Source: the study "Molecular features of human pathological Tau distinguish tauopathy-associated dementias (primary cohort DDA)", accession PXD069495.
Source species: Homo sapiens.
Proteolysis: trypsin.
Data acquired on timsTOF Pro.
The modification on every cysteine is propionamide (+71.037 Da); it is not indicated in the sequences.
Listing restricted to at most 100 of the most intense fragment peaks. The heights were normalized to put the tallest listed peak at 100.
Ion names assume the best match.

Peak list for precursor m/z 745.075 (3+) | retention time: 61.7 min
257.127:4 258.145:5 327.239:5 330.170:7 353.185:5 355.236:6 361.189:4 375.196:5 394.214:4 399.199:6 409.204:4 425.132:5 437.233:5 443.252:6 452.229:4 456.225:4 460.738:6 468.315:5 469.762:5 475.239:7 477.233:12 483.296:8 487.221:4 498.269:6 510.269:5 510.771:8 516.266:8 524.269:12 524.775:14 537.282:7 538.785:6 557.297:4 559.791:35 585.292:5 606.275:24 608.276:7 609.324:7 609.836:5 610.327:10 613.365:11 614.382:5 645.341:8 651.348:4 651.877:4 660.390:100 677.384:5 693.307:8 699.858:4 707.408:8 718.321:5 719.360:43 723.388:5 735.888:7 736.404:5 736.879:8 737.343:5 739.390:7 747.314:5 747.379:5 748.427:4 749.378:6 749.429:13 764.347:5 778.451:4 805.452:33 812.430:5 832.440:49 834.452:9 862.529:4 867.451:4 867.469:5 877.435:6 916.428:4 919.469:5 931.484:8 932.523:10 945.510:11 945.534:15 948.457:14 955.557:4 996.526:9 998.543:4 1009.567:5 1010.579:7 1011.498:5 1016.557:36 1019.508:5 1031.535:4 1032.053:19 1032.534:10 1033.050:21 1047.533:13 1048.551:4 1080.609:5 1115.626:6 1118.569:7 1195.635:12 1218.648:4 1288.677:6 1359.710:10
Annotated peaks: y5+ (477.233), y7+ +EL (719.360), y10+ +SLQ (1047.533), y10++ (524.269), y11+ +A (1118.569), y11++ (559.791), y12++ +V (609.324), y18++ (945.510), b9+ (1016.557), b10+ +V (1115.626), y2-H2O+ (258.145), b9-H2O+ (998.543), parent-NH3+++ (739.390), int. NVF (361.189), y10++ M+1 (524.775)
Top hit: TKNVFIAQNVASLQELGGSEK
Confidence: 70%
Other possibilities: TKNVFIAQNVASQLELGGSEK (prob. 15%)
The order of two neighbouring residues is in doubt.
Precursor neutral mass: 2232.203 Da